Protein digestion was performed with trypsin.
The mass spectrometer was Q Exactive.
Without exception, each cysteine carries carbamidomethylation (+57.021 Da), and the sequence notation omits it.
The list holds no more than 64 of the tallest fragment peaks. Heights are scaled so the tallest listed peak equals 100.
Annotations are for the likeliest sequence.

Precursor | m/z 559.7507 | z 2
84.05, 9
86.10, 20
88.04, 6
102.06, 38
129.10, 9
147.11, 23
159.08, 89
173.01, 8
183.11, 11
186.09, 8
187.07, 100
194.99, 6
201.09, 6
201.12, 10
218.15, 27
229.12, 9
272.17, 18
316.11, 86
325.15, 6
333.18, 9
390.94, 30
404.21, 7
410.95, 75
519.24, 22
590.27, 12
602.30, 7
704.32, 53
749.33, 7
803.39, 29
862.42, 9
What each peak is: {"147.11": "y_1 +K", "218.15": "y_2 +A", "333.18": "y_3 +D", "404.21": "y_4 +A", "519.24": "y_5 +D", "590.27": "y_6 +A", "704.32": "y_7 +N", "803.39": "y_8 +V", "187.07": "b_2 +DA", "316.11": "b_3 +E", "129.10": "y_1-H2O", "201.12": "y_2-NH3", "88.04": "a_1", "159.08": "a_2", "186.09": "internal NA", "201.09": "internal AE", "229.12": "internal EV", "84.05": "imm(E-H2O)", "102.06": "imm(E)"}
Best candidate: DAEVNADADAK
P(correct): 0.99
Modifications: none
Molecular formula: C44H71N13O21
Bond coverage: 9 of 10
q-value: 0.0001
Protein match: Chaperone, heat shock protein 70 (dnaK, B5YMV8)
Observed mass: 1117.487 Da
Stretches of unproven order: D1-A2